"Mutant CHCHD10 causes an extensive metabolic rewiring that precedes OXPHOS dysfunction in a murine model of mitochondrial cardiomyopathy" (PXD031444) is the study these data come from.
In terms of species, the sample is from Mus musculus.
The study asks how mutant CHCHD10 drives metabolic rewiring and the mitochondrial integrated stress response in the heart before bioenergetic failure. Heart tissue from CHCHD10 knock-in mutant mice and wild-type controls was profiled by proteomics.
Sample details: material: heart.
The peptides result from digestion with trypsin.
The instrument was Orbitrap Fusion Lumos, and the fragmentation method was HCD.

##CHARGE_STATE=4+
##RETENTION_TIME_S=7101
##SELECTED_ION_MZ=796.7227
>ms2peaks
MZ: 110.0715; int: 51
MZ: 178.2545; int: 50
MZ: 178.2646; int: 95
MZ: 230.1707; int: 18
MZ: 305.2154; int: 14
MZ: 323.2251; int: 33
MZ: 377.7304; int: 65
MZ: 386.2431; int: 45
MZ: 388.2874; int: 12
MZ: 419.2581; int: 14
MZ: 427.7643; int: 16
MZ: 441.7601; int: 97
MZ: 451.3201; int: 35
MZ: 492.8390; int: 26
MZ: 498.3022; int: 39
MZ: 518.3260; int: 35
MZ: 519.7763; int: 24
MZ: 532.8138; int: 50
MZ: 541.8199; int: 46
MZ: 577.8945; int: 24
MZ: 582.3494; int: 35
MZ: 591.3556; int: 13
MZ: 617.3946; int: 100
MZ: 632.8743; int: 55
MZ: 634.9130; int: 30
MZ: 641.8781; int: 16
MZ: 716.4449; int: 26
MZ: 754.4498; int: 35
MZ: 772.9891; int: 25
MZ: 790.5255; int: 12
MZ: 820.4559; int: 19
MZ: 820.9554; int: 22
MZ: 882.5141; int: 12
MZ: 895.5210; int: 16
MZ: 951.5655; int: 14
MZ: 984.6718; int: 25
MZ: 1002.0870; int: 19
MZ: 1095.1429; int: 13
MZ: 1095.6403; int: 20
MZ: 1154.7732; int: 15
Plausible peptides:
#1 [TMTpro]-NVVHQLSVTLEDLYNGITK[TMTpro]K[TMTpro] (0.99)
Mods: a TMTpro tag on the N-terminus, a TMTpro tag on K19 and a TMTpro tag on K20
Monoisotopic mass: 3182.8485 Da
Matched intensity: 75%
Bond coverage: 15 of 19
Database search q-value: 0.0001
Protein's organism: Mus musculus
Peak identities: y1 (451.3201), y3 (984.6718), y3 2+ (492.8390), y5 (1154.7732), y5 2+ (577.8945), y6 2+ (634.9130), y7 2+ (716.4449), y8 2+ (772.9891), y11 2+ (951.5655), y12 2+ (1002.0870), y14 2+ (1095.1429), b1 (419.2581), b2 (518.3260), b3 (617.3946), b4 (754.4498), b4 2+ (377.7304), b5 (882.5141), b5 2+ (441.7601), b6 2+ (498.3022), b7 2+ (541.8199), b8 2+ (591.3556), b9 2+ (641.8781), b12 2+ (820.4559), b7-H2O 2+ (532.8138), b8-H2O 2+ (582.3494), b9-H2O 2+ (632.8743), imm(H) (110.0715), cleaved tag (305.2154), b12 2+ 13C (820.9554), y14 2+ 13C (1095.6403)